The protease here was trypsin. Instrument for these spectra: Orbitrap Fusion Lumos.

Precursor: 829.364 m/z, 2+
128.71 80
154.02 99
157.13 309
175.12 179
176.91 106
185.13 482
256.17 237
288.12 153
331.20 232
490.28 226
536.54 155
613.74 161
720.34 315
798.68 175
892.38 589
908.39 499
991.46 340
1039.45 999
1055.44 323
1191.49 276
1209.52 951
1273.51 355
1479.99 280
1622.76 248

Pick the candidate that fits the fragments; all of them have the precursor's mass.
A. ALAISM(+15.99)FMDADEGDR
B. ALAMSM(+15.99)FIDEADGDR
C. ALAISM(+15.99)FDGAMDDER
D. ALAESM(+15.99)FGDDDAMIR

Choice D, ALAESM(+15.99)FGDDDAMIR.

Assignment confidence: 99%
Fragment matches: a2 = 157.13, y1 = 175.12, b2 = 185.13, b3 = 256.17, internal AES = 288.12, y4 = 490.28, y6 = 720.34, y8 = 892.38, y9 = 1039.45, y11-64 = 1209.52, y11 = 1273.51